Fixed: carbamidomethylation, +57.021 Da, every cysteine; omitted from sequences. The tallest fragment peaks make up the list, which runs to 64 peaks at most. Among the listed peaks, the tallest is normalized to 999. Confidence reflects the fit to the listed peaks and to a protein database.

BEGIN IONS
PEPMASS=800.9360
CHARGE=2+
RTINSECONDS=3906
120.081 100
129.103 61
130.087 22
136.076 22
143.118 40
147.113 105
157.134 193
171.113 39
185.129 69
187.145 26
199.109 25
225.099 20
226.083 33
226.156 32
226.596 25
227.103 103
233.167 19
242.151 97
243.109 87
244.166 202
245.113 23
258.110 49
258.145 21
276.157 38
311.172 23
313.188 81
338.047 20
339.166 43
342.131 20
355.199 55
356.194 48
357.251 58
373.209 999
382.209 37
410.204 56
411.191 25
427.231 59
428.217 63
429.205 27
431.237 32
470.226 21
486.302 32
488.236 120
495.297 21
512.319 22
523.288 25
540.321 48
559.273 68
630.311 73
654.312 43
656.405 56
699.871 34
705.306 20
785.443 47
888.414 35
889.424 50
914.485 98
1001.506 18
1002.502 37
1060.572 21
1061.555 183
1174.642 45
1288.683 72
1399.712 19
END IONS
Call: AIQNLFEEGIQ[+0.9840]LPK
Certainty: 98%
PTMs: deamidation on Q11
Error: +4.1 ppm
Share of listed intensity explained: 41%
Bonds covered: 11 of 13
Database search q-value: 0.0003
Annotation:
120.081: Imm-F
129.103: y1-H2O
130.087: y1-NH3
147.113: y1
157.134: a2
185.129: b2
226.156: y2-H2O
244.166: y2
313.188: b3
356.194: int IQN
357.251: y3
410.204: b4-NH3
427.231: b4
512.319: a5
523.288: b5-NH3
540.321: b5
656.405: y6
699.871: y12-H2O++
785.443: y7
914.485: y8
1002.502: b9
1061.555: y9
1174.642: y10
1288.683: y11
1399.712: y12-NH3

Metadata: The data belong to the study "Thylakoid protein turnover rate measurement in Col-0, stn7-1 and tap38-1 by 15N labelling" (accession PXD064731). The biological source of the sample is Arabidopsis thaliana. Sample conditions: strain: Col-0; genotype: wild type; treatment: 15N metabolic labelling. Proteolysis: trypsin. Recorded with HCD fragmentation (instrument: Orbitrap Exploris 240).